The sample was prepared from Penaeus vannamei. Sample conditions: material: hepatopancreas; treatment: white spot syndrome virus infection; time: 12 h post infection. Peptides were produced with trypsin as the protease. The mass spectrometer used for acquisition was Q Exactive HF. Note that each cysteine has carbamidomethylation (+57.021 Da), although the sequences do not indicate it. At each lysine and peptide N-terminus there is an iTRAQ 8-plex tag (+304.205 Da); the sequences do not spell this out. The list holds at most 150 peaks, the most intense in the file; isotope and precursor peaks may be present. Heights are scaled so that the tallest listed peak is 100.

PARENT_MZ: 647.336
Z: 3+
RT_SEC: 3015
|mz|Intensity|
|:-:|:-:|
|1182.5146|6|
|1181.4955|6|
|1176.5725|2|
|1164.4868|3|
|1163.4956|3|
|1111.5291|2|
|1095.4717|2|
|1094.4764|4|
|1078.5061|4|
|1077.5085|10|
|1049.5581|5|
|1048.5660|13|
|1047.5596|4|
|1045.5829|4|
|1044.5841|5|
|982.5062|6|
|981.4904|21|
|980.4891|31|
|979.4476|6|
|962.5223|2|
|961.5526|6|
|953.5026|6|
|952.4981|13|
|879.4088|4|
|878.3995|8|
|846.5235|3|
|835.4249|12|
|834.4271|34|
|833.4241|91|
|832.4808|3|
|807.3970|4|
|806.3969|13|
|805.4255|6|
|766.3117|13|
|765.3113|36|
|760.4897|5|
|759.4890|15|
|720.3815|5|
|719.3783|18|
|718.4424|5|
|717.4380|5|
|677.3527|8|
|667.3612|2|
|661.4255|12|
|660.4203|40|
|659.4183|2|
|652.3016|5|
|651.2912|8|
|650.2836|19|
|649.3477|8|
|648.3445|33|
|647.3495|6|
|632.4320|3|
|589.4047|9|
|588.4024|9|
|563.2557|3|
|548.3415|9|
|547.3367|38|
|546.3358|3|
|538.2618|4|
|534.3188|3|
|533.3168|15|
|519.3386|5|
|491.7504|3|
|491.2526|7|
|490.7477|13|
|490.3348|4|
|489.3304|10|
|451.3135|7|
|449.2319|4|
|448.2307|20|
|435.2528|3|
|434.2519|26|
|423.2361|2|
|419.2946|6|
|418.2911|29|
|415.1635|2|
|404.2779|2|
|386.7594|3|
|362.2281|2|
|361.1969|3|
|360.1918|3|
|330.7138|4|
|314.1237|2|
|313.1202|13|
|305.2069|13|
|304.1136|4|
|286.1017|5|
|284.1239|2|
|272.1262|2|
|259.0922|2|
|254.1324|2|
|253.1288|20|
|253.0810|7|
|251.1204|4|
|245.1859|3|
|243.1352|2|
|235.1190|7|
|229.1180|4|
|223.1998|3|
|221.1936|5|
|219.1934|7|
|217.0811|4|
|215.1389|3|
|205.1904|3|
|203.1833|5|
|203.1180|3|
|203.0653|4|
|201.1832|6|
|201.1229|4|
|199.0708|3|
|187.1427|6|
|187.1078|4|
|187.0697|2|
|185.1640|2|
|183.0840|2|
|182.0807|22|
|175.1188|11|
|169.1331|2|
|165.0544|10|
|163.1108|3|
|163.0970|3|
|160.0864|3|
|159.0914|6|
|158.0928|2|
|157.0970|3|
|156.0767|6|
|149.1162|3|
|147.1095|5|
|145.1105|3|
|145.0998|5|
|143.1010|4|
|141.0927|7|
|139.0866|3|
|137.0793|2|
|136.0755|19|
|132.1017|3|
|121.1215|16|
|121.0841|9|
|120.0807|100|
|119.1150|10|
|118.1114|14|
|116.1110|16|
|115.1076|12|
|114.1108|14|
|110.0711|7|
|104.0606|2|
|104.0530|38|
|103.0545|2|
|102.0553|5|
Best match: EILVSDTIDSDSWR - 99%
Molecular formula: C77[13C]7H134N21[15N]O30
Calculated monoisotopic mass: 1938.9841 Da
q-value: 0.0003
Precursor neutral mass: 1938.986 Da
Residues whose order the peaks leave open: S12-W13
Annotated peaks: 660.42: b3, 547.34: b2, 765.31: y6, 434.25: b1, 448.23: y3, 650.28: y5, 121.12: tag reporter, 116.11: tag reporter, 759.49: b4, 118.11: tag reporter, 114.11: tag reporter, 766.31: y6 isotope, 115.11: tag reporter, 661.43: b3 isotope, 175.12: y1, 119.12: tag reporter, 548.34: b2 isotope, 878.40: y7, 651.29: y5 isotope, 979.45: y8, 1181.50: y10, 961.55: b6, 159.09: W immonium, 286.10: SDT-H2O internal, 102.06: E immonium, 760.49: b4 isotope, 1044.58: b7-H2O, 519.34: a2, 449.23: y3 isotope, 304.11: SDT internal, 1045.58: b7-H2O isotope, 1094.48: y9, 879.41: y7 isotope, 563.26: y4, 435.25: b1 isotope, 1164.49: y10-NH3, 846.52: b5, 632.43: a3, 1163.50: y10-H2O, 1095.47: y9 isotope, 158.09: y1-NH3